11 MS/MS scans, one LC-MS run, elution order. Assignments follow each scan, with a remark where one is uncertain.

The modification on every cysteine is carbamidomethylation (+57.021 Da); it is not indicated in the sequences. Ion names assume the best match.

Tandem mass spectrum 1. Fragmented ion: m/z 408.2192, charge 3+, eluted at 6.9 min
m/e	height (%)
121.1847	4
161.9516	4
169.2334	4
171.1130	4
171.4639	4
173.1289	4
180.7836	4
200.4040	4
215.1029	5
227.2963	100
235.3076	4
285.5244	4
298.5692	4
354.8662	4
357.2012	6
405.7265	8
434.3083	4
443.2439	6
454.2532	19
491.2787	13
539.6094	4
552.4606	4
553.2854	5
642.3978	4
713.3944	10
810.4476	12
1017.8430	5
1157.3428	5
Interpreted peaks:
- y6, 713.3944
- y6^2, 357.2012
- y7 +P, 810.4476
- y7^2, 405.7265
- y8^2 +P, 454.2532
- b2 +VD, 215.1029
- y10-18^2, 553.2854
Best candidate: VDTPPPSRPEK, 90%
Mods: none
Calculated monoisotopic mass: 1221.6354 Da
Taxon: Homo sapiens

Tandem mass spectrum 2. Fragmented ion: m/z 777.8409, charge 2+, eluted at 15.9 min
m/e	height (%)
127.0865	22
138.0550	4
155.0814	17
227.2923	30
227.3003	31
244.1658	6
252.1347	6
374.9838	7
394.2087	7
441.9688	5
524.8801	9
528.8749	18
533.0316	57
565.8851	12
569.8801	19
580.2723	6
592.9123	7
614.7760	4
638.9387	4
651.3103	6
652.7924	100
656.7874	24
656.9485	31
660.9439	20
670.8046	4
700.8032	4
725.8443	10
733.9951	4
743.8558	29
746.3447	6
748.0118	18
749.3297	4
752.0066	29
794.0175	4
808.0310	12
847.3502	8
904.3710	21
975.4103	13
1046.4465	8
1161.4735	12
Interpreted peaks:
- y2 +PK, 244.1658
- y7, 847.3502
- y8 +G, 904.3710
- y9 +A, 975.4103
- y10 +A, 1046.4465
- y11 +D, 1161.4735
- y14^2 +PAA, 700.8032
- y15^2 +P, 749.3297
- b2 +GP, 155.0814
- b3 +P, 252.1347
- b5 +AA, 394.2087
- b7 +DA, 580.2723
- b8 +A, 651.3103
- a2, 127.0865
Best candidate: GPPAADAAGPDDM(ox)EPK, 90%; GPPAADAAGP(ox)DDMEPK, 5%
Mods: oxidation on M13
Calculated monoisotopic mass: 1553.6668 Da
Taxon: Homo sapiens

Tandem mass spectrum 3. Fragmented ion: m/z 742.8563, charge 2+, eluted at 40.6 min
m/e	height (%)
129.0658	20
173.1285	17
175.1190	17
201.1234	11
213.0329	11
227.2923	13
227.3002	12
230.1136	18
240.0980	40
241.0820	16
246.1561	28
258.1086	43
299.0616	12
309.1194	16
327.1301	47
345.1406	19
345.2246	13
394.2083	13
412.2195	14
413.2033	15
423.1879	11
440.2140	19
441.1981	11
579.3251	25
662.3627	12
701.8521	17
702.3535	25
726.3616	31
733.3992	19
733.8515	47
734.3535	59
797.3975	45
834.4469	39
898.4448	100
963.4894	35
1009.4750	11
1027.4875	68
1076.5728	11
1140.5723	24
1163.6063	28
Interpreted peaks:
- y1 +R, 175.1190
- y2 +A, 246.1561
- y3 +V, 345.2246
- y5 +SF, 579.3251
- y6 +M(ox), 726.3616
- y7 +A, 797.3975
- y8 +T, 898.4448
- y9 +E, 1027.4875
- y10 +L, 1140.5723
- b2 +Q(deam)Q, 258.1086
- b3 +S, 345.1406
- y6-64, 662.3627
- y7-64, 733.3992
- y8-64, 834.4469
- y9-64, 963.4894
- y9-18, 1009.4750
- y10-64, 1076.5728
- y11-64, 1163.6063
- b2-18, 240.0980
- b2-17, 241.0820
- b3-18, 327.1301
- b4-18, 440.2140
- b4-17, 441.1981
- a2, 230.1136
- p-18^2, 733.8515
- internal SL-28, 173.1285
- internal SL, 201.1234
- p-18^2 M+1, 734.3535
Best candidate: Q(deam)QSLETAM(ox)SFVAR, 50%; QQ(deam)SLETAM(ox)SFVAR, 50%
Taxon: Homo sapiens

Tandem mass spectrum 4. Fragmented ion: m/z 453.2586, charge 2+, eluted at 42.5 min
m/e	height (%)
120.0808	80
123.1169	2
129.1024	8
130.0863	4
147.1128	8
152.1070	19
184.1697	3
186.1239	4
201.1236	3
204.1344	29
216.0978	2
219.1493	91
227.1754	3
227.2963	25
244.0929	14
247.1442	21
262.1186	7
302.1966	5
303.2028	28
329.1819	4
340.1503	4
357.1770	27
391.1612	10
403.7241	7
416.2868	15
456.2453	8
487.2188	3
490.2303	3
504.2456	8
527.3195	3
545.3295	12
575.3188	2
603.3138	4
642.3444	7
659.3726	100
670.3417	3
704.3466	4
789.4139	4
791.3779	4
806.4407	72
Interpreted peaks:
- y1 +K, 147.1128
- y2 +G, 204.1344
- y3 +V, 303.2028
- y4 +L, 416.2868
- y5 +E, 545.3295
- y6 +N, 659.3726
- y7 +F, 806.4407
- y7^2, 403.7241
- b2 +VF, 247.1442
- b4 +NE, 490.2303
- b5 +L, 603.3138
- y1-18, 129.1024
- y1-17, 130.0863
- y2-18, 186.1239
- y5-18, 527.3195
- y6-17, 642.3444
- y7-17, 789.4139
- a2, 219.1493
- a5, 575.3188
- internal NE-28, 216.0978
- internal NE, 244.0929
- internal FN, 262.1186
- internal NEL, 357.1770
- internal FNE, 391.1612
- internal NELV, 456.2453
- internal FNEL, 504.2456
- imm F, 120.0808
Best candidate: VFNELVGK, 99%
Mods: none
Calculated monoisotopic mass: 904.5018 Da
Taxon: Homo sapiens

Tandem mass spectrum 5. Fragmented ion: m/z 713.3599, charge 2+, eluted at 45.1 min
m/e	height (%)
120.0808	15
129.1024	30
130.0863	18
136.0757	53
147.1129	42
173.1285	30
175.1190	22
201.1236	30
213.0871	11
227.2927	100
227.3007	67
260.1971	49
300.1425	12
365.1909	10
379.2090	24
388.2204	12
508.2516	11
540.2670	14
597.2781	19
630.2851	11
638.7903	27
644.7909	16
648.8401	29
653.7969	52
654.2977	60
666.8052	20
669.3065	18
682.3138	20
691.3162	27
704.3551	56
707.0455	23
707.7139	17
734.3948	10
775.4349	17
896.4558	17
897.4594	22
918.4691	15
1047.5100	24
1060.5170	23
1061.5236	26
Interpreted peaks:
- y1 +R, 175.1190
- y3 +FG, 379.2090
- y4 +E, 508.2516
- y10^2, 648.8401
- b7, 918.4691
- b8 +E, 1047.5100
- y8-17^2, 540.2670
- b2-18, 213.0871
- p-18^2, 704.3551
- imm F, 120.0808
Best candidate: ETVW(kyn)RLEEFGR, 35%

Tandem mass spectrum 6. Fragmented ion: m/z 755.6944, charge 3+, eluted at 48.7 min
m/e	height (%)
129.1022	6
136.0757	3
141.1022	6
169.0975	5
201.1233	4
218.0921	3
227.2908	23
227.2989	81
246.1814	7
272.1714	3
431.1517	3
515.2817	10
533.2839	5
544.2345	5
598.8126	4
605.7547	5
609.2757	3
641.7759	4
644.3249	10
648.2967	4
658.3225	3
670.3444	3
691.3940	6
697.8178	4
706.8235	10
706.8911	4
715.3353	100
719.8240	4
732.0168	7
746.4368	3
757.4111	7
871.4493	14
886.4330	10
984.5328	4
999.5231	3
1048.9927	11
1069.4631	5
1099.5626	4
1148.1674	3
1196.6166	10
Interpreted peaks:
- y2 +VK, 246.1814
- y5 +GPD, 515.2817
- y6 +E, 644.3249
- y7 +I, 757.4111
- y8 +N, 871.4493
- y9 +I, 984.5328
- y10 +D, 1099.5626
- y11 +P, 1196.6166
- y11^2, 598.8126
- y19^2, 1048.9927
- y20^3 +P, 732.0168
- b2 +AP, 169.0975
- b10, 1069.4631
- b13^2 +PDI, 697.8178
- y1-18, 129.1022
- a2, 141.1022
Best candidate: APSLDVHM(ox)DSPDINIEGPDVK, 90%
Mods: oxidation on M8
Calculated monoisotopic mass: 2264.0631 Da
Taxon: Homo sapiens

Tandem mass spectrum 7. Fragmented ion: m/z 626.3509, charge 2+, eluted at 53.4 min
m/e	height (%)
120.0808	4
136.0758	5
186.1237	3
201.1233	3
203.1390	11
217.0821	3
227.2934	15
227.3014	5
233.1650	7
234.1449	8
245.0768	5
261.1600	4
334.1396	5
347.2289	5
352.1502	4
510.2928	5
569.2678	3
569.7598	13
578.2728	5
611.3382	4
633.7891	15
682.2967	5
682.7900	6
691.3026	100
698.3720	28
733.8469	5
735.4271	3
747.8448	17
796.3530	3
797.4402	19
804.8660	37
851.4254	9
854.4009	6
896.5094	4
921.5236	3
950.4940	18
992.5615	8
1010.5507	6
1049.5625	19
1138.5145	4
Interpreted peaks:
- y2 +LA, 203.1390
- b8, 851.4254
- b9 +V, 950.4940
- b10 +V, 1049.5625
Best candidate: ALTGHLEEVVLA, 60%

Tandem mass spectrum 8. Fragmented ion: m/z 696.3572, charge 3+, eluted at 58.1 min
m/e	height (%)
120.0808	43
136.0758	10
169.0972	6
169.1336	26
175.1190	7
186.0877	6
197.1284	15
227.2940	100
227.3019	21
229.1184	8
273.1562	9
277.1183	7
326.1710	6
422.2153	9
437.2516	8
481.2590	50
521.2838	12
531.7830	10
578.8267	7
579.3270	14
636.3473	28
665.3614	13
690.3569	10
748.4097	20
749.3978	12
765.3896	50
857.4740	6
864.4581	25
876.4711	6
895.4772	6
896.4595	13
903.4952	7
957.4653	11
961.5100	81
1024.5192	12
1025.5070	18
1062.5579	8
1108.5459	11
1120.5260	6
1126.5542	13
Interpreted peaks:
- y1 +R, 175.1190
- y3 +YV, 437.2516
- y5 +AQ, 636.3473
- y6 +E, 765.3896
- y7 +V, 864.4581
- y8 +P, 961.5100
- y8^2, 481.2590
- y9 +T, 1062.5579
- y9^2, 531.7830
- b2 +NA, 186.0877
- b4 +VH, 422.2153
- b5 +V, 521.2838
- b7 +N(deam)L, 749.3978
- b8 +F, 896.4595
- b9 +E, 1025.5070
- b10 +T, 1126.5542
- b10-18, 1108.5459
- p-18^3, 690.3569
- internal PV-28, 169.1336
- internal PV, 197.1284
- internal N(deam)L, 229.1184
- internal FE, 277.1183
- internal PVE, 326.1710
- imm F, 120.0808
- imm Y, 136.0758
Best candidate: NAVHVN(deam)LFETPVEAQYVR, 85%
Mods: deamidation on N6
Calculated monoisotopic mass: 2086.0484 Da
Taxon: Homo sapiens

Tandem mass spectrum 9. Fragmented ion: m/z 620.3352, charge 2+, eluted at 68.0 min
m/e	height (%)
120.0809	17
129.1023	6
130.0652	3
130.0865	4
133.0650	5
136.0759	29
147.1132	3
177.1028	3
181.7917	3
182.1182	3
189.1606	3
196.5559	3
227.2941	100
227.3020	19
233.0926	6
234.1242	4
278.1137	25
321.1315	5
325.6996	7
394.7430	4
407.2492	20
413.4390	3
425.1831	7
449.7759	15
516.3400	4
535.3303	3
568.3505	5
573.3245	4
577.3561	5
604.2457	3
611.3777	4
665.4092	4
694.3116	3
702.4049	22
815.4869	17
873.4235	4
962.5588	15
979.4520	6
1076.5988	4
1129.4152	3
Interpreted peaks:
- y1 +K, 147.1132
- y8, 962.5588
- y9 +N, 1076.5988
- b2 +YN, 278.1137
- y1-18, 129.1023
- y1-17, 130.0865
- imm Y, 136.0759
Best candidate: YNDILYTLPK, 55%

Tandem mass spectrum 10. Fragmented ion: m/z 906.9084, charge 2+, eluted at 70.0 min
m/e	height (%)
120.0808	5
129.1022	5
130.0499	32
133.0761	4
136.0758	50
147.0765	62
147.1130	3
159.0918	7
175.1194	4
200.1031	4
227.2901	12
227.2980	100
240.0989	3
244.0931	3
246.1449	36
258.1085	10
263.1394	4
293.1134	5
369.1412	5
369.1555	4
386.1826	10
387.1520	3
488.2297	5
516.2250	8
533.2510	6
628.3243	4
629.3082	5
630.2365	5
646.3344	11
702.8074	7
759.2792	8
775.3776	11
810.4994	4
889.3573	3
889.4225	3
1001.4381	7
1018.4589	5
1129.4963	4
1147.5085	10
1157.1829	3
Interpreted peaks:
- y1 +Q, 147.0765
- y2 +V, 246.1449
- b2 +QA, 200.1031
- b3 +W, 386.1826
- b4 +F, 533.2510
- b5 +I, 646.3344
- b6 +E, 775.3776
- b7 +N, 889.4225
- b8 +E, 1018.4589
- b9 +E, 1147.5085
- y1-17, 130.0499
- b3-17, 369.1555
- b4-17, 516.2250
- b5-18, 628.3243
- b5-17, 629.3082
- b8-17, 1001.4381
- b9-18, 1129.4963
- internal EQ-18, 240.0989
- internal EN, 244.0931
- internal EQ, 258.1085
- internal YV, 263.1394
- internal EY, 293.1134
- internal EEQ-18, 369.1412
- internal EEQ, 387.1520
- imm F, 120.0808
- imm Y, 136.0758
- imm W, 159.0918
Best candidate: QAWFIENEEQEYVQ, 99%
Mods: none
Calculated monoisotopic mass: 1811.8002 Da
Taxon: Homo sapiens

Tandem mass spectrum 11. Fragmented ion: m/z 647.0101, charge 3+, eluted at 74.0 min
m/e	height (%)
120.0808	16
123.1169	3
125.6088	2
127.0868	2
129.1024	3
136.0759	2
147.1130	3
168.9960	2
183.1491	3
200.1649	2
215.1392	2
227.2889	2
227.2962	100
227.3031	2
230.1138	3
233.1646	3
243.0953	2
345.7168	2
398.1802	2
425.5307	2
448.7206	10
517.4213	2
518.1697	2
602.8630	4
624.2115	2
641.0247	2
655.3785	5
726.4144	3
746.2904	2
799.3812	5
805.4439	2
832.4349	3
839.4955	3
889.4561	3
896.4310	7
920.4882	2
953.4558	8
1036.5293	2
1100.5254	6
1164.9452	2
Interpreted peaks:
- y1 +K, 147.1130
- y6, 799.3812
- y7 +P, 896.4310
- y7^2, 448.7206
- y8 +G, 953.4558
- y9 +F, 1100.5254
- b2 +TQ, 230.1138
- b6, 655.3785
- b7 +A, 726.4144
- b8 +I, 839.4955
- y1-18, 129.1024
- y7-64, 832.4349
- y8-64, 889.4561
- y9-64, 1036.5293
- imm F, 120.0808
Best candidate: TQLVNVAIFGPPW(kyn)M(ox)AFK, 75%; TQLVNVAIFGPP(ox)W(kyn)MAFK, 10%
Taxon: Homo sapiens

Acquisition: Origin (species): Homo sapiens. The protease here was trypsin. Peptides were fragmented with HCD and the spectra were recorded on Orbitrap Exploris 480.